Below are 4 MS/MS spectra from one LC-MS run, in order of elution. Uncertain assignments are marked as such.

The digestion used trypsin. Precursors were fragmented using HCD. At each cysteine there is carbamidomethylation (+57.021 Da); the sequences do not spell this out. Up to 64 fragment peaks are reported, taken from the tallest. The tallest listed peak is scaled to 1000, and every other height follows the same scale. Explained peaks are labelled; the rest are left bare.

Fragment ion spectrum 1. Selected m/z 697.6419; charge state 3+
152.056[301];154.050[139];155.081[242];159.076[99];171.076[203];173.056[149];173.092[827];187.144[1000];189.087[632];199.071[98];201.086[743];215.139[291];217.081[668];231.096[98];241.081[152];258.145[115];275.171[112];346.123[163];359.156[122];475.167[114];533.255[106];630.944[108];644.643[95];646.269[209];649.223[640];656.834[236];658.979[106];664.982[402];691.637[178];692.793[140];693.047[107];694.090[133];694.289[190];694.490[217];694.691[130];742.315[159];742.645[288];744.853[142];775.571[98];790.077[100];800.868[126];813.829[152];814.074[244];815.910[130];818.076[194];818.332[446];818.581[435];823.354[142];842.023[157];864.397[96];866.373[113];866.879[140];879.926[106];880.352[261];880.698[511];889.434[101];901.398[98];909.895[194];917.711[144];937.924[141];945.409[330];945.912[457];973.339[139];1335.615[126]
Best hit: no confident match

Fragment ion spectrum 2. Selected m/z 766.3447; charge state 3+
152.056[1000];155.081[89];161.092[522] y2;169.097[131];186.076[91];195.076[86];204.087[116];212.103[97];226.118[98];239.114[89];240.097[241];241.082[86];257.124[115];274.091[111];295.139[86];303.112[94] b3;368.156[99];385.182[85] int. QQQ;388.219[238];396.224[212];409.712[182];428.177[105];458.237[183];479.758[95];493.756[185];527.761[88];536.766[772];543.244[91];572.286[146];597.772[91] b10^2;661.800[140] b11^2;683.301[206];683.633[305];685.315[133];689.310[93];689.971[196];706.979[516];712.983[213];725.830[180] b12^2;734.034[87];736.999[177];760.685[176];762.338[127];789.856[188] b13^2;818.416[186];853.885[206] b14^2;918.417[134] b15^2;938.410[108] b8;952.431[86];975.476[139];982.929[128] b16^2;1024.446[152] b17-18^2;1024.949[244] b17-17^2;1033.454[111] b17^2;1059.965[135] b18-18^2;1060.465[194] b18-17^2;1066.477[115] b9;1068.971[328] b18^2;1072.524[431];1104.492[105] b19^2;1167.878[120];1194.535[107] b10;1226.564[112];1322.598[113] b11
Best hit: AACEQLHQQQQQQQEETAAA
Assignment confidence: secure, 99%
Other contenders: nothing close
Elemental formula: C91H145N31O37S
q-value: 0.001

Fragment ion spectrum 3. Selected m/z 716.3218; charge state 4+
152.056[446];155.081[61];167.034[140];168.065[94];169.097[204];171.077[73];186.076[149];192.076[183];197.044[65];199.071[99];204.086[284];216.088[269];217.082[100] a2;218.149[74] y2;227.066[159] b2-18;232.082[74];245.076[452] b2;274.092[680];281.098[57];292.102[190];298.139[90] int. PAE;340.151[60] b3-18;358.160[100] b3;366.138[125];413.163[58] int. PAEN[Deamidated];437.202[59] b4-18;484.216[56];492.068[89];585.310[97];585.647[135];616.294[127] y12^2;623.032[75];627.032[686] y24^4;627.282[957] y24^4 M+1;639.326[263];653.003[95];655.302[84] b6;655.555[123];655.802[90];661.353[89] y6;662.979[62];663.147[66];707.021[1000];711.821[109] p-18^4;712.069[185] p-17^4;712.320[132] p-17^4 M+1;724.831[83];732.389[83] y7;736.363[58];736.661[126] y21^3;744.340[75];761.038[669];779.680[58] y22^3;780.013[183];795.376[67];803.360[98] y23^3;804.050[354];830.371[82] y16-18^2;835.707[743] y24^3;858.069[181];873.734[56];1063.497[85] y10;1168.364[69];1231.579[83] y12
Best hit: EDLPAEN[Deamidated]GETKTEESPASDEAGEKEAK
Assignment confidence: favoured, 70%
Other contenders: another sequence or form (outside chance, 30%)

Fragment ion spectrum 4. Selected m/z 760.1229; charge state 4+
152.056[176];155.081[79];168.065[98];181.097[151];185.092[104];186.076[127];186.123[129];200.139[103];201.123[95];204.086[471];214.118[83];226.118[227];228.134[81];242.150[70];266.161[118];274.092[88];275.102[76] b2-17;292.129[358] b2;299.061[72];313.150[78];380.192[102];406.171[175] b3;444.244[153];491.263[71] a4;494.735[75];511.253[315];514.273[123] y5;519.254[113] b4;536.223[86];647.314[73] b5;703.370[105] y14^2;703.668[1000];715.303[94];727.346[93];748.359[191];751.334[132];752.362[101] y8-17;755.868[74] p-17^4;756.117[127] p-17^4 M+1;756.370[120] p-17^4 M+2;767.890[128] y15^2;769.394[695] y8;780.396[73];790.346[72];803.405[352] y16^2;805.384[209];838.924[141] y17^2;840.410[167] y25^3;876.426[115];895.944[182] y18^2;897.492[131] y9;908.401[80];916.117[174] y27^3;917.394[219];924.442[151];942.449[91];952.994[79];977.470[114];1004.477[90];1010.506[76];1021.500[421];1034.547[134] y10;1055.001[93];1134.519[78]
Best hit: YQNIQDGSLDLNAAESGVQHKPSAPQGGR
Assignment confidence: secure, 99%
Other contenders: nothing close
Elemental formula: C127H201N41O46
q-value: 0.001